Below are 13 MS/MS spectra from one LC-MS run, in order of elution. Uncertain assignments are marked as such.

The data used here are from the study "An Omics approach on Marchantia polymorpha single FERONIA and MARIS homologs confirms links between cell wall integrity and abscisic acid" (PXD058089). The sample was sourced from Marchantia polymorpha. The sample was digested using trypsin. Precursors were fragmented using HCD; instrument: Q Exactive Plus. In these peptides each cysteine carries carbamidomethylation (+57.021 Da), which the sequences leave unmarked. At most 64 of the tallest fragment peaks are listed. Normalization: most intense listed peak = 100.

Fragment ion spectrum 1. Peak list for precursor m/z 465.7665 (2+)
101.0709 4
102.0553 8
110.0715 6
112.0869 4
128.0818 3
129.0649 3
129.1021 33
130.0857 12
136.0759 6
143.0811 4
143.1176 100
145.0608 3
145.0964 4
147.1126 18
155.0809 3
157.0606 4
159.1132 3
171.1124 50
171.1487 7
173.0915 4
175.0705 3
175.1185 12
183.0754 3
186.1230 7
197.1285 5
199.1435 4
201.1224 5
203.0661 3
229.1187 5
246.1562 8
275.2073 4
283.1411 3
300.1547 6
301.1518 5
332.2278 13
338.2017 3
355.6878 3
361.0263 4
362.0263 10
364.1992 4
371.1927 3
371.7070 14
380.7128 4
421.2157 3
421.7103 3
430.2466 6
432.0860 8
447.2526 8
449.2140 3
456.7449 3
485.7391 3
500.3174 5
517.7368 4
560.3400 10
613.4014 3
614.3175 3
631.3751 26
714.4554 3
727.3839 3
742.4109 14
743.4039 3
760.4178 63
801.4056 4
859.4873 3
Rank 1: AVEALN(+0.98)GKK
Chance of being right: 0.99
Elemental formula: C40H71N11O14; Residues whose order the peaks leave open: none
Assignments:
y1: 147.1126
y2: 275.2073
y3: 332.2278
y4: 447.2526
y5: 560.3400
y6: 631.3751
y7: 760.4178
y7^2: 380.7128
y8: 859.4873
y8^2: 430.2466
b2: 171.1124
b3: 300.1547
b4: 371.1927
y1-18: 129.1021
y1-17: 130.0857
y7-18: 742.4109
y7-18^2: 371.7070
a2: 143.1176
internal-GK: 186.1230
internal-VE-28: 201.1224
internal-VE: 229.1187
internal-N(+0.98)GK: 301.1518
imm(E): 102.0553

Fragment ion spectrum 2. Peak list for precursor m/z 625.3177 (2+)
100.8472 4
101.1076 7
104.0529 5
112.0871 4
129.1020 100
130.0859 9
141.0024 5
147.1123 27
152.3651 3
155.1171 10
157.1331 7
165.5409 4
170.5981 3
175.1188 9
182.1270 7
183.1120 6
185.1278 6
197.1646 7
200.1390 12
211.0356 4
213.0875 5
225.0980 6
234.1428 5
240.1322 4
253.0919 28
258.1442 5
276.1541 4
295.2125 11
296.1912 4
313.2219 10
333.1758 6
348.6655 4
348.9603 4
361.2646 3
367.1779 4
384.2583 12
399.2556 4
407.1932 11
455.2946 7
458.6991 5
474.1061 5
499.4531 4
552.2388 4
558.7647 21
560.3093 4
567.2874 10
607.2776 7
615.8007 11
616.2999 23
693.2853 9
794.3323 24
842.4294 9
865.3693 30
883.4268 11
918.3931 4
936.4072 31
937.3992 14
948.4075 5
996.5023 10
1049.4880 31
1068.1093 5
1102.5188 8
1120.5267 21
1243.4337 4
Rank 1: KALAATGNDMEK picked at isotope +1
Chance of being right: 0.99
Elemental formula: C51H89N15O19S; From protein: Elongation factor Ts, mitochondrial (EFTS, A0A176WAV9); Position in protein: 1262-1273; Residues whose order the peaks leave open: G7-D9
Assignments:
y1: 147.1123
y2: 276.1541
y3: 407.1932
y6: 693.2853
y7: 794.3323
y8: 865.3693
y9: 936.4072
y10: 1049.4880
y11: 1120.5267
b2: 200.1390
b3: 313.2219
b4: 384.2583
b5: 455.2946
b9: 842.4294
b11: 1102.5188
y1-18: 129.1020
y1-17: 130.0859
y2-18: 258.1442
y9-18: 918.3931
b2-18: 182.1270
b2-17: 183.1120
b3-18: 295.2125
a1: 101.1076
prec-17^2: 616.2999
internal-AL-28: 157.1331
internal-AL: 185.1278
imm(M): 104.0529

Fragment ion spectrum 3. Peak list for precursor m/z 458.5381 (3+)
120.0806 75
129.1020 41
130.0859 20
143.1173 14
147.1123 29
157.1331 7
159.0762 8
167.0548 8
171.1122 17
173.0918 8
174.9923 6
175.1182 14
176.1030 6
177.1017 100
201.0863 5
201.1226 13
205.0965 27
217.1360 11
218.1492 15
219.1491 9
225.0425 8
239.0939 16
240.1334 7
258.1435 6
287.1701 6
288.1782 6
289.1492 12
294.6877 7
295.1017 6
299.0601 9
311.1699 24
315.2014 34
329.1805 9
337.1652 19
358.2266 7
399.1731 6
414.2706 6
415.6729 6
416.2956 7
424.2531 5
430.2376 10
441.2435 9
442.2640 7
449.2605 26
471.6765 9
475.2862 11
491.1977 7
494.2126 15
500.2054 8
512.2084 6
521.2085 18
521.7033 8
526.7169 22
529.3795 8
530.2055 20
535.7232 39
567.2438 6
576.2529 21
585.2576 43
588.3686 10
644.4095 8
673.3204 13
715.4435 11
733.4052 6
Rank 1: GFVASDSKNDPAK with a calcium ion in place of two protons (+37.947 Da); the site is not settled
Chance of being right: 0.90
Assignments:
y1: 147.1123
y2: 218.1492
y3: 315.2014
y9^2: 500.2054
y10^2: 535.7232
y11^2: 585.2576
b2: 205.0965
b8^2: 415.6729
b10^2: 530.2055
y1-18: 129.1020
y1-17: 130.0859
y2-17: 201.1226
y9-18^2: 491.1977
y10-18^2: 526.7169
y11-18^2: 576.2529
a2: 177.1017
internal-VA-28: 143.1173
internal-AS: 159.0762
internal-VA: 171.1122
internal-VAS-18: 240.1334
internal-VAS: 258.1435
imm(F): 120.0806

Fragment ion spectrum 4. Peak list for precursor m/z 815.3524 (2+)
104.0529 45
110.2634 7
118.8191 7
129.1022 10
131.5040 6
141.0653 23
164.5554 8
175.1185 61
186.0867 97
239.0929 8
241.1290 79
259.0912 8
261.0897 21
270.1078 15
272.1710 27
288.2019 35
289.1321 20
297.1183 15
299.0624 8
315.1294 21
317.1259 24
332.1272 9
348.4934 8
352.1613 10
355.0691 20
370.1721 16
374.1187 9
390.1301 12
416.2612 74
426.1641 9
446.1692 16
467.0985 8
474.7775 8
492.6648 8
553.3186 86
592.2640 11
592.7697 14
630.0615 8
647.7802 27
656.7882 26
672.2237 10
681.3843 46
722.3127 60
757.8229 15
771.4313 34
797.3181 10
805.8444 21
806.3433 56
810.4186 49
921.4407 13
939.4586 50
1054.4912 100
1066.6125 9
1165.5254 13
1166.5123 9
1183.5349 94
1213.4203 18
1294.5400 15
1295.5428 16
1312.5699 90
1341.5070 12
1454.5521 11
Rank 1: GGAMEEDEEQHQLR picked at isotope +1
Chance of being right: 0.99
Elemental formula: C64H101N21O27S; Residues whose order the peaks leave open: none
Assignments:
y1: 175.1185
y2: 288.2019
y3: 416.2612
y4: 553.3186
y5: 681.3843
y6: 810.4186
y7: 939.4586
y8: 1054.4912
y9: 1183.5349
y9^2: 592.2640
y10: 1312.5699
y10^2: 656.7882
y11^2: 722.3127
y12^2: 757.8229
b3: 186.0867
b4: 317.1259
b5: 446.1692
b11: 1213.4203
b12: 1341.5070
y7-18: 921.4407
y9-18: 1165.5254
y9-17: 1166.5123
y10-17: 1295.5428
y10-18^2: 647.7802
b7-18: 672.2237
a4: 289.1321
prec-18^2: 805.8444
prec-17^2: 806.3433
internal-EE: 259.0912
internal-ME: 261.0897
internal-AME: 332.1272
internal-EED: 374.1187
internal-MEE: 390.1301
imm(M): 104.0529
y9^2 isotope: 592.7697

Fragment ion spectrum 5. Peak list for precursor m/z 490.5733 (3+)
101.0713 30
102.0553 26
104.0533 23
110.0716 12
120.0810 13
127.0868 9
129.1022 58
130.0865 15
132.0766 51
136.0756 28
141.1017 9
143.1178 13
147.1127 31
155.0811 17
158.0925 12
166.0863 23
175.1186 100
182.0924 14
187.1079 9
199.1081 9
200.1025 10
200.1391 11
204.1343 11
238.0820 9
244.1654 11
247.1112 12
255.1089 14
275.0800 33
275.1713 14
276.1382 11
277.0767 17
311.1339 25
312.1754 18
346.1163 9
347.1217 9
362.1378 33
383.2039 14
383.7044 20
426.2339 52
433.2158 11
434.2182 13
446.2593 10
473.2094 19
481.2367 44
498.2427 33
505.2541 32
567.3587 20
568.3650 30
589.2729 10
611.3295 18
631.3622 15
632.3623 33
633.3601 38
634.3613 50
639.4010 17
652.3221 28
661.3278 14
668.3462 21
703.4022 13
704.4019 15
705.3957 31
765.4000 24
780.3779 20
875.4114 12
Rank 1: VM(+15.99)DVQNPGLGEHR picked at isotope +2
Chance of being right: 0.99
Elemental formula: C60H98N20O21S; From protein: Uncharacterized protein (AXG93_3256s1410, A0A176VJ06); Position in protein: 58-70; Residues whose order the peaks leave open: V1-M2, V4-N6, G10-E11
Assignments:
y1: 175.1186
y2: 312.1754
y4: 498.2427
y5: 611.3295
y6: 668.3462
y7: 765.4000
y7^2: 383.2039
b2: 247.1112
b3: 362.1378
y1-17: 158.0925
imm(Q): 101.0713
imm(E): 102.0553
imm(M): 104.0533
imm(H): 110.0716
y7^2 isotope: 383.7044

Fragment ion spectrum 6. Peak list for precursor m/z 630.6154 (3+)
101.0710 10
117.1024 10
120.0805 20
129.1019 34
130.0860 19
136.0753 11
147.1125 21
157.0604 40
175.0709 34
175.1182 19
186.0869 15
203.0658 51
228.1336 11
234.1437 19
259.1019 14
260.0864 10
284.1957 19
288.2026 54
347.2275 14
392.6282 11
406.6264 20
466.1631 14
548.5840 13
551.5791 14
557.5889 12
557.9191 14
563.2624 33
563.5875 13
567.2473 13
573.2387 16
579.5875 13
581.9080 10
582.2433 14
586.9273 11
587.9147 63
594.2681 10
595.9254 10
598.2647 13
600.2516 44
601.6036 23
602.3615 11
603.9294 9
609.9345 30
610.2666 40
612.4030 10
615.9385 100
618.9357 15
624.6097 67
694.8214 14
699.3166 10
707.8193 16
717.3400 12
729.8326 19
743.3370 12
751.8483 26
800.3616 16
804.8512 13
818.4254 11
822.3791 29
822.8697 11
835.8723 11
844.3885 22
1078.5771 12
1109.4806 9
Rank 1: none found

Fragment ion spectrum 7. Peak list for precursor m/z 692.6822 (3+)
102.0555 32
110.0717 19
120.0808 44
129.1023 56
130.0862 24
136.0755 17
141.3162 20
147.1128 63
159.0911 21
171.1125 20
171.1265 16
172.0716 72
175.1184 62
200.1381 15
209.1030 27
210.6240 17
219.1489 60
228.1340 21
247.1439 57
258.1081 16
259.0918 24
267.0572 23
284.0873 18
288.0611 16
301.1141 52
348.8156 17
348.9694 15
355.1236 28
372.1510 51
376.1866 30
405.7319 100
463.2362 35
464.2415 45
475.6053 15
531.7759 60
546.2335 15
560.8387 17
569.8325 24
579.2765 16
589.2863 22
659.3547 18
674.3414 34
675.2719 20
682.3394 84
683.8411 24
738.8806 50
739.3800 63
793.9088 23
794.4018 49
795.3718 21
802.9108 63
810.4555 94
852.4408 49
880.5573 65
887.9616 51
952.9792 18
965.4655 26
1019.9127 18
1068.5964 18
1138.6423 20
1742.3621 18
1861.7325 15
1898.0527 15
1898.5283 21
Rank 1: NGEAVQLSVDHDPGRPVER picked at isotope +1
Chance of being right: 0.99
Elemental formula: C86H139N29O31; Residues whose order the peaks leave open: N1-G2, S8-V9, H11-D12, P13-E18
Assignments:
y1: 175.1184
y7: 810.4555
y7^2: 405.7319
y9^2: 531.7759
y10^2: 589.2863
y12^2: 682.3394
y13^2: 738.8806
y14^2: 802.9108
y15^2: 852.4408
y16^2: 887.9616
b2: 172.0716
b3: 301.1141
b4: 372.1510
y14-18^2: 793.9088
y14-17^2: 794.4018
b3-17: 284.0873
b4-17: 355.1236
internal-AV: 171.1125
internal-VQ-28: 200.1381
internal-VQ: 228.1340
internal-GEA: 258.1081
imm(E): 102.0555
imm(H): 110.0717
y13^2 isotope: 739.3800

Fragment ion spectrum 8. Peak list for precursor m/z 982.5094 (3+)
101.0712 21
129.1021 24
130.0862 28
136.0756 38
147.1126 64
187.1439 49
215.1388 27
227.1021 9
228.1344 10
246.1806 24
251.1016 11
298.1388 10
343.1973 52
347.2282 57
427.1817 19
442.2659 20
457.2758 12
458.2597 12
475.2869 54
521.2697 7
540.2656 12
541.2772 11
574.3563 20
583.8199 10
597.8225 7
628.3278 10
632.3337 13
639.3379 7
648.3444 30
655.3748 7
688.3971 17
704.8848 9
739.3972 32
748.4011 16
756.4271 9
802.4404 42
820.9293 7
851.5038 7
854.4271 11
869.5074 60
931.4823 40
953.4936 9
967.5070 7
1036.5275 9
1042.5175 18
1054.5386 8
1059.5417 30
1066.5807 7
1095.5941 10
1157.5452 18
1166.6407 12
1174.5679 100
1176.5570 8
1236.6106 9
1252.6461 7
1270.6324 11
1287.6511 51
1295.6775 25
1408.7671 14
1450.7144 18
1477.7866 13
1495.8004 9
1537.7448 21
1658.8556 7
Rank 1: TIQVGEKLPEAELSYLDQENNVQTVK
Chance of being right: 0.99
Elemental formula: C128H209N33O46; From protein: peptidylprolyl isomerase (AXG93_1406s1220, A0A176W0D8); Position in protein: 150-175; Residues whose order the peaks leave open: T1-I2, G5-E6, P9-E10
Assignments:
y1: 147.1126
y2: 246.1806
y3: 347.2282
y4: 475.2869
y5: 574.3563
y6: 688.3971
y7: 802.4404
y8: 931.4823
y9: 1059.5417
y10: 1174.5679
y11: 1287.6511
y12: 1450.7144
y13: 1537.7448
b2: 215.1388
b3: 343.1973
b4: 442.2659
b6: 628.3278
b7: 756.4271
b8: 869.5074
b10: 1095.5941
b11: 1166.6407
b11^2: 583.8199
b12: 1295.6775
b12^2: 648.3444
b13: 1408.7671
b13^2: 704.8848
b14: 1495.8004
b14^2: 748.4011
b15: 1658.8556
y1-18: 129.1021
y1-17: 130.0862
y4-18: 457.2758
y4-17: 458.2597
y9-17: 1042.5175
y9-18^2: 521.2697
y10-17: 1157.5452
y11-17: 1270.6324
b7-17: 739.3972
b8-18: 851.5038
b12-18^2: 639.3379
b14-18: 1477.7866
b15-18^2: 820.9293
a2: 187.1439
internal-PE: 227.1021
internal-QV: 228.1344
internal-SY: 251.1016
internal-PEA: 298.1388
internal-PEAE: 427.1817
internal-PEAEL: 540.2656
imm(Q): 101.0712
imm(Y): 136.0756

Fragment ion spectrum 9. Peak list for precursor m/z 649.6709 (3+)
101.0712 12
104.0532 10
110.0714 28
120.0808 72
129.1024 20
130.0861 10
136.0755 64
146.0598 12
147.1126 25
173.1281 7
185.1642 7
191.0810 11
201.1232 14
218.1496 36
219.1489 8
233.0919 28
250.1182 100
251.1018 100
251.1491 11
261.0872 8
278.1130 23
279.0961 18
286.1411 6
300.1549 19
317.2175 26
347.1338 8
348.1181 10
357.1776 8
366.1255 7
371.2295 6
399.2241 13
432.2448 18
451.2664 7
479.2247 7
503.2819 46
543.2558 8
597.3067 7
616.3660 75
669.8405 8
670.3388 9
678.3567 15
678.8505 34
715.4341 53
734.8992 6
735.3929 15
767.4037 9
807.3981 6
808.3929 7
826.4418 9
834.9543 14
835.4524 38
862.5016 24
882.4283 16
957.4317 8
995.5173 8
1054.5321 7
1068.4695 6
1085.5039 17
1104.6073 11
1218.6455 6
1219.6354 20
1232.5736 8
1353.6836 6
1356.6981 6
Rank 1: NYSIIHN(+0.98)NQFVIADVAK
Chance of being right: 0.80
Also possible: NYSIIHNN(+0.98)QFVIADVAK (prob. 0.10); N(+0.98)YSIIHNNQFVIADVAK (prob. 0.05)
Assignments for the first candidate:
y1: 147.1126
y2: 218.1496
y3: 317.2175
y4: 432.2448
y5: 503.2819
y6: 616.3660
y7: 715.4341
y8: 862.5016
y10: 1104.6073
y11: 1219.6354
y12: 1356.6981
y12^2: 678.8505
y13^2: 735.3929
y15^2: 835.4524
b2: 278.1130
b8: 957.4317
b8^2: 479.2247
b9: 1085.5039
b9^2: 543.2558
b10: 1232.5736
y1-18: 129.1024
y1-17: 130.0861
y2-17: 201.1232
y12-18^2: 669.8405
y12-17^2: 670.3388
y15-18^2: 826.4418
b2-17: 261.0872
b3-18: 347.1338
b3-17: 348.1181
b9-17: 1068.4695
a2: 250.1182
internal-YS-18: 233.0919
internal-YS: 251.1018
internal-IH: 251.1491
internal-ADV: 286.1411
internal-IAD: 300.1549
internal-ADVA: 357.1776
internal-VIAD: 399.2241
internal-SIIH: 451.2664
imm(Q): 101.0712
imm(H): 110.0714
imm(F): 120.0808
imm(Y): 136.0755

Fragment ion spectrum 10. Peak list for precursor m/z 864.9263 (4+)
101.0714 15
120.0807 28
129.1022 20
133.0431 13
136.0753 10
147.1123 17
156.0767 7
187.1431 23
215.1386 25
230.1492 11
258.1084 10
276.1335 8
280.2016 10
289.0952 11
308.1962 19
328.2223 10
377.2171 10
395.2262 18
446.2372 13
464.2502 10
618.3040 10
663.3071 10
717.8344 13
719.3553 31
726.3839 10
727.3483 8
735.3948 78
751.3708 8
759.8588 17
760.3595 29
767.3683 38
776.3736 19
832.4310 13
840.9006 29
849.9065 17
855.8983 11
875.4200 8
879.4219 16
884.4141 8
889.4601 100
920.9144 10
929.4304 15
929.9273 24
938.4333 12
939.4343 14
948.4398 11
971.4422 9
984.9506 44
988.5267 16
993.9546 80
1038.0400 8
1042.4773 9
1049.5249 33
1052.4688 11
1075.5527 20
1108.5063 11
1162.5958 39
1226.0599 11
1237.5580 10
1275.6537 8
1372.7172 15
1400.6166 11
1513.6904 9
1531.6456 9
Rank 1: EPTKPDYENVAHAVFCQPPLSSVGLTEDQVK picked at isotope +1
Chance of being right: 0.99
Elemental formula: C152H235N39O51S; Residues whose order the peaks leave open: E1-H12, A13-V14, E27-V30
Assignments:
y1: 147.1123
y5: 618.3040
y6: 719.3553
y7: 832.4310
y8: 889.4601
y9: 988.5267
y10: 1075.5527
y11: 1162.5958
y12: 1275.6537
y13: 1372.7172
y14^2: 735.3948
y19^2: 1038.0400
b14^2: 776.3736
b15^2: 849.9065
b16^2: 929.9273
b17^2: 993.9546
b18^2: 1042.4773
b24^3: 875.4200
y1-18: 129.1022
y14-18^2: 726.3839
b13-18^2: 717.8344
b14-18^2: 767.3683
b15-18^2: 840.9006
b16-18^2: 920.9144
b17-18^2: 984.9506
b22-17^2: 1226.0599
internal-LT-28: 187.1431
internal-LT: 215.1386
internal-TK: 230.1492
internal-CQ: 289.0952
internal-PPL: 308.1962
internal-PPLS: 395.2262
imm(Q): 101.0714
imm(F): 120.0807
imm(C(cam)): 133.0431
imm(Y): 136.0753

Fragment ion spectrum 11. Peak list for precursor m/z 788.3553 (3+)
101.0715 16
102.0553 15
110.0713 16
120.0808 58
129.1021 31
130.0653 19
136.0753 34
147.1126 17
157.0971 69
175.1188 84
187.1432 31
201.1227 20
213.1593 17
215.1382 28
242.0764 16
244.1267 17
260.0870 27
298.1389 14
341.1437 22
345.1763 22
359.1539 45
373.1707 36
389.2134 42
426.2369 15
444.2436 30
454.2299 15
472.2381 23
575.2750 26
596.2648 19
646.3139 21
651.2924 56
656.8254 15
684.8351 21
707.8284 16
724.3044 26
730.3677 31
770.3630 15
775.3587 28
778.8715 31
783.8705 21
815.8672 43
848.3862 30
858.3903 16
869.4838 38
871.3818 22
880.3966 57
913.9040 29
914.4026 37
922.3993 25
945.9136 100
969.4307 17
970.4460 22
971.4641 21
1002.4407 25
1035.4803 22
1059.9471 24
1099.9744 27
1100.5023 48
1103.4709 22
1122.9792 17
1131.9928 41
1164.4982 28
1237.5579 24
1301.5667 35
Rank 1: VGSDLMESEIHELM(+15.99)EAADVDR picked at isotope +1
Chance of being right: 0.99
Elemental formula: C96H156N26O39S2; From protein: non-specific serine/threonine protein kinase (AXG93_3960s1100, A0A176VIS6); Position in protein: 498-518; Residues whose order the peaks leave open: S8-E9, A17-D18, V19-D20
Assignments:
y1: 175.1188
y3: 389.2134
y5: 575.2750
y6: 646.3139
y7: 775.3587
y8: 922.3993
y9: 1035.4803
y10: 1164.4982
y11: 1301.5667
y11^2: 651.2924
y12^2: 707.8284
y14^2: 815.8672
y15^2: 880.3966
y16^2: 945.9136
y17^2: 1002.4407
y19^2: 1103.4709
y20^2: 1131.9928
b2: 157.0971
b3: 244.1267
b4: 359.1539
b5: 472.2381
y8-64: 858.3903
y14-64^2: 783.8705
y15-64^2: 848.3862
y15-18^2: 871.3818
y20-18^2: 1122.9792
b4-18: 341.1437
b5-18: 454.2299
a2: 129.1021
a5: 444.2436
internal-GSD-18: 242.0764
internal-GSD: 260.0870
internal-GSDL: 373.1707
imm(E): 102.0553
imm(H): 110.0713

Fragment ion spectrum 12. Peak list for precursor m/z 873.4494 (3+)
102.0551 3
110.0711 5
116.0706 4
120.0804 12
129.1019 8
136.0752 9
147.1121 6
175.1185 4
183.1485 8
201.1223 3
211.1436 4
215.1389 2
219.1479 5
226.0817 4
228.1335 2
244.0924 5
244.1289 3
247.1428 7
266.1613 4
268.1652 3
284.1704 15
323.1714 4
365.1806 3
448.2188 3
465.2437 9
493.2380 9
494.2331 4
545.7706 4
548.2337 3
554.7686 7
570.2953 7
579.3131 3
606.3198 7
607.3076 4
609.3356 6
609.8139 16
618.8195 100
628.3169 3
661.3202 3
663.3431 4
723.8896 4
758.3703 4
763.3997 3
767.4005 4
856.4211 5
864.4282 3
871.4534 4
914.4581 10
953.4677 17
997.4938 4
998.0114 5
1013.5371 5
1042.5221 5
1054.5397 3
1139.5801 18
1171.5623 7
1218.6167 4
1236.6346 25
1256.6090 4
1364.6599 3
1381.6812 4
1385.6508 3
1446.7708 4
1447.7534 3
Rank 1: ENGPILGVEFDPLPPGAFGTPIDHK picked at isotope +1
Chance of being right: 0.90
Elemental formula: C121H181N29O36; Residues whose order the peaks leave open: E1-N2, G3-L6, G7-D11, P12-L13, G16-A17, G19-T20, P21-D23
Assignments:
y1: 147.1121
y2: 284.1704
y5: 609.3356
y7: 767.4005
y8: 914.4581
y10: 1042.5221
y11: 1139.5801
y11^2: 570.2953
y12: 1236.6346
y12^2: 618.8195
y14: 1446.7708
y14^2: 723.8896
y19^2: 997.4938
b2: 244.0924
b11: 1171.5623
b13: 1381.6812
y1-18: 129.1019
y2-18: 266.1613
y12-18: 1218.6167
y12-18^2: 609.8139
b2-18: 226.0817
b5-18: 493.2380
b6-18: 606.3198
b6-17: 607.3076
b7-18: 663.3431
b8-17: 763.3997
b13-17: 1364.6599
a1: 102.0551
internal-PI-28: 183.1485
internal-PI: 211.1436
internal-GPI: 268.1652
internal-PPGA: 323.1714
imm(H): 110.0711
imm(F): 120.0804

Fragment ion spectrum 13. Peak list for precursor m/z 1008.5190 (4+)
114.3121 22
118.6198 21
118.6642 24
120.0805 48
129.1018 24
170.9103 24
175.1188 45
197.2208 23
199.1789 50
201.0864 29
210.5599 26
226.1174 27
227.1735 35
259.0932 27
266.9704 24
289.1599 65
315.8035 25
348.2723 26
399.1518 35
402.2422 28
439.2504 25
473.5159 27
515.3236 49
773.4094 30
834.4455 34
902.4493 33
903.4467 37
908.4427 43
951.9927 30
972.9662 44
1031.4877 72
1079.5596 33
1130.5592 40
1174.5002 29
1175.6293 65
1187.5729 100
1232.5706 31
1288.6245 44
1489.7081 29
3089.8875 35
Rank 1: LLDPPLHEFLPEGDIEEIVAELAAETGVEEEEILNR picked at isotope +2
Chance of being right: 0.90
Elemental formula: C179H282N42O63; Residues whose order the peaks leave open: D3-P4, P5-L10, P11-E16, I18-E25
Assignments:
y1: 175.1188
y2: 289.1599
y3: 402.2422
y4: 515.3236
y6: 773.4094
y7: 902.4493
y8: 1031.4877
y9: 1130.5592
y10: 1187.5729
y11: 1288.6245
b2: 227.1735
b4: 439.2504
b10: 1175.6293
b16^2: 908.4427
b17^2: 972.9662
a2: 199.1789
internal-AE: 201.0864
imm(F): 120.0805
y7 isotope: 903.4467